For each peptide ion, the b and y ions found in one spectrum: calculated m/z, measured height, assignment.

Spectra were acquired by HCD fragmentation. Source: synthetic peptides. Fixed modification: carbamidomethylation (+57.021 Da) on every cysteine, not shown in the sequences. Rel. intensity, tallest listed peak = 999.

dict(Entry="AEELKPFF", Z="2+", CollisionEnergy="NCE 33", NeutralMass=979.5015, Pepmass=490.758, ms2=[(166.086, 699, "y1"), (201.087, 819, "b2"), (313.155, 170, "y2"), (330.130, 190, "b3"), (410.207, 999, "y3"), (443.214, 30, "b4"), (538.302, 330, "y4"), (651.386, 150, "y5"), (668.361, 60, "b6"), (780.429, 310, "y6"), (815.430, 50, "b7"), (909.472, 40, "y7")])

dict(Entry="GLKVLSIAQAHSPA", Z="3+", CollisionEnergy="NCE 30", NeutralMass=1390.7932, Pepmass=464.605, ms2=[(171.113, 90, "b2"), (187.108, 430, "y2"), (274.140, 200, "y3"), (299.208, 110, "b3"), (299.700, 30, "b6++"), (305.651, 70, "y6++"), (341.169, 150, "y7++"), (398.276, 200, "b4"), (411.199, 190, "y4"), (482.236, 340, "y5"), (511.360, 240, "b5"), (598.392, 999, "b6"), (603.354, 50, "b12++"), (610.294, 340, "y6"), (681.331, 559, "y7"), (711.476, 450, "b7"), (782.513, 70, "b8"), (794.416, 40, "y8")])

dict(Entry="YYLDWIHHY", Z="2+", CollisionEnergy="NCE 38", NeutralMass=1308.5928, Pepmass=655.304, ms2=[(182.081, 100, "y1"), (319.140, 999, "y2"), (327.134, 320, "b2"), (456.199, 629, "y3"), (555.245, 20, "b4"), (569.283, 100, "y4"), (755.362, 160, "y5"), (870.389, 190, "y6"), (983.473, 170, "y7"), (1146.537, 50, "y8")])

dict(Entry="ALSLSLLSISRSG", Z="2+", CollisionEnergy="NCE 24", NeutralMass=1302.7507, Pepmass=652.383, ms2=[(163.071, 120, "y2"), (185.128, 390, "b2"), (272.160, 310, "b3"), (319.172, 250, "y3"), (385.245, 100, "b4"), (406.204, 490, "y4"), (472.277, 140, "b5"), (519.289, 340, "y5"), (560.322, 20, "y11++"), (585.361, 200, "b6"), (606.321, 999, "y6"), (698.445, 110, "b7"), (719.405, 639, "y7"), (785.477, 50, "b8"), (832.489, 230, "y8"), (919.521, 310, "y9"), (1032.605, 40, "y10"), (1119.637, 100, "y11")])

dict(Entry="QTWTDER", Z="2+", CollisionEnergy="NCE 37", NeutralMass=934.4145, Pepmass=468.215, ms2=[(175.119, 230, "y1"), (230.114, 20, "b2"), (304.162, 999, "y2"), (419.188, 140, "y3"), (520.236, 280, "y4"), (706.315, 250, "y5"), (807.363, 60, "y6")])

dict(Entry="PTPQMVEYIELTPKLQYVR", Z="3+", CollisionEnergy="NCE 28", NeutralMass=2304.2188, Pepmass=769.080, ms2=[(175.119, 91, "y1"), (199.108, 318, "b2"), (437.251, 23, "y3"), (452.274, 136, "y7++"), (502.798, 45, "y8++"), (559.340, 45, "y9++"), (565.309, 45, "y4"), (623.861, 45, "y10++"), (678.393, 45, "y5"), (761.935, 91, "y12++"), (826.456, 227, "y13++"), (875.991, 318, "y14++"), (903.541, 363, "y7"), (941.511, 681, "y15++"), (946.434, 68, "b8"), (1004.589, 136, "y8"), (1005.540, 295, "y16++"), (1054.066, 999, "y17++"), (1104.590, 91, "y18++"), (1117.673, 91, "y9"), (1246.715, 114, "y10")])

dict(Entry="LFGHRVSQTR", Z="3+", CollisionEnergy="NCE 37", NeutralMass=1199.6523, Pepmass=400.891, ms2=[(175.119, 539, "y1"), (261.160, 20, "b2"), (276.167, 90, "y2"), (373.717, 150, "y6++"), (404.225, 80, "y3"), (442.246, 190, "y7++"), (470.757, 999, "y8++"), (491.257, 330, "y4"), (544.291, 809, "y9++"), (590.326, 539, "y5")])

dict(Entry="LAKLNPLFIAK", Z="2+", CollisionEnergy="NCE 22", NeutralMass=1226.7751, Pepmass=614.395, ms2=[(147.113, 80, "y1"), (185.128, 80, "b2"), (218.150, 130, "y2"), (313.223, 160, "b3"), (331.234, 60, "y3"), (426.307, 300, "b4"), (449.281, 30, "b8++"), (478.302, 60, "y4"), (505.823, 30, "b9++"), (522.334, 999, "y9++"), (540.350, 210, "b5"), (541.342, 60, "b10++"), (557.853, 360, "y10++"), (688.439, 310, "y6"), (750.487, 30, "b7"), (802.482, 390, "y7"), (897.556, 60, "b8"), (915.566, 380, "y8"), (1010.640, 80, "b9"), (1043.661, 80, "y9"), (1081.677, 70, "b10")])

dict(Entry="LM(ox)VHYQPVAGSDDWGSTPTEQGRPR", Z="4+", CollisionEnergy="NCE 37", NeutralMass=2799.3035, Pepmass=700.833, ms2=[(175.119, 70, "y1"), (261.127, 70, "b2"), (272.172, 200, "y2"), (307.180, 100, "y5++"), (330.662, 30, "b5++"), (360.195, 30, "b3"), (394.692, 310, "b6++"), (422.225, 30, "y7++"), (443.218, 110, "b7++"), (470.752, 260, "y8++"), (485.294, 20, "y4"), (492.752, 40, "b8++"), (497.254, 170, "b4"), (521.275, 100, "y9++"), (564.791, 140, "y10++"), (593.302, 709, "y11++"), (613.353, 130, "y5"), (660.317, 210, "b5"), (686.342, 999, "y12++"), (742.395, 20, "y6"), (743.855, 370, "y13++"), (788.376, 869, "b6"), (801.369, 120, "y14++"), (844.885, 80, "y15++"), (873.396, 360, "y16++"), (885.429, 40, "b7"), (908.914, 669, "y17++"), (940.496, 120, "y8"), (958.448, 60, "y18++"), (984.497, 70, "b8"), (1006.975, 60, "y19++"), (1055.534, 40, "b9"), (1112.556, 30, "b10"), (1152.536, 20, "y21++"), (1185.597, 40, "y11"), (1429.642, 20, "b13")])

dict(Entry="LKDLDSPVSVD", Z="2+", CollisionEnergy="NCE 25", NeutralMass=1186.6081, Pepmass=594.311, ms2=[(134.045, 270, "y1"), (233.113, 569, "y2"), (242.186, 130, "b2"), (320.145, 360, "y3"), (357.213, 50, "b3"), (385.208, 130, "b7++"), (434.742, 110, "b8++"), (470.297, 90, "b4"), (478.258, 480, "b9++"), (516.266, 380, "y5"), (527.793, 669, "b10++"), (585.324, 789, "b5"), (603.298, 220, "y6"), (672.356, 270, "b6"), (718.325, 240, "y7"), (769.409, 50, "b7"), (868.477, 779, "b8"), (946.436, 50, "y9"), (955.509, 999, "b9"), (1054.578, 190, "b10"), (1074.531, 80, "y10")])